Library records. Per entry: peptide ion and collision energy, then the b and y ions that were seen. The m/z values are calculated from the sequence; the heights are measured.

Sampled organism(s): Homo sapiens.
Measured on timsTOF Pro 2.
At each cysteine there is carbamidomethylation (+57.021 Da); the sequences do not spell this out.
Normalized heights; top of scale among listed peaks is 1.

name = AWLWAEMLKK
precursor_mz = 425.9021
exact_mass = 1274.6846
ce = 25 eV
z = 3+
mass/charge;abundance;label
388.292;0.59;y3
453.249;0.52;y7++
509.791;0.65;y8++
519.332;0.53;y4
628.324;0.26;b5
648.375;0.50;y5
719.412;1.00;y6
905.491;0.69;y7
1018.575;0.43;y8
$$$$

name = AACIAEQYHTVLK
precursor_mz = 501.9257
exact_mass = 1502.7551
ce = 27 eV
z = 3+
mass/charge;abundance;label
359.265;0.54;y3
444.751;0.67;y7++
460.313;0.81;y4
544.790;1.00;y9++
597.372;0.41;y5
601.332;0.08;y10++
681.348;0.98;y11++
888.494;0.70;y7
1017.536;0.40;y8
1088.573;0.07;y9
1201.658;0.90;y10
$$$$

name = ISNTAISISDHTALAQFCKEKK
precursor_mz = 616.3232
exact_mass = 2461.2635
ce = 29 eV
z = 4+
mass/charge;abundance;label
275.208;0.27;y2
484.255;0.37;y7++
487.251;0.41;b5
532.345;0.29;y4
600.335;0.41;b6
656.331;0.51;b13++
662.358;0.38;y11++
692.376;0.35;y5
788.401;0.03;y13++
831.917;0.47;y14++
839.444;0.21;y6
888.459;0.46;y15++
931.975;1.00;y16++
967.503;0.25;y7
988.517;0.58;y17++
1024.036;0.47;y18++
1038.540;0.28;y8
1074.560;0.46;y19++
1222.661;0.25;y10
1460.768;0.18;y12
1575.795;0.14;y13
$$$$

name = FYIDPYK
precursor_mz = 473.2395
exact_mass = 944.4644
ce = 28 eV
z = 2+
mass/charge;abundance;label
310.176;0.52;y2
311.139;0.27;b2
407.229;1.00;y3
424.223;0.25;b3
522.256;0.58;y4
539.250;0.16;b4
635.340;0.59;y5
636.303;0.21;b5
798.403;0.80;y6
$$$$

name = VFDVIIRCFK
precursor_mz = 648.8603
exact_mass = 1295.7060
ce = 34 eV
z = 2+
mass/charge;abundance;label
247.144;0.16;b2
294.181;0.25;y2
362.171;1.00;b3
454.212;0.36;y3
461.239;0.44;b4
574.324;0.46;b5
610.313;0.78;y4
723.397;0.68;y5
836.481;0.65;y6
843.509;0.27;b7
935.549;0.35;y7
1003.539;0.30;b8
1050.576;0.62;y8
1150.608;0.24;b9
1197.645;0.19;y9
$$$$

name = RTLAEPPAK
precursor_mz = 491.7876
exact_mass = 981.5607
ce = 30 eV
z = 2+
mass/charge;abundance;label
315.203;1.00;y3
371.240;0.94;b3
412.255;0.72;y4
571.320;0.64;b5
668.373;0.16;b6
836.462;0.73;b8
$$$$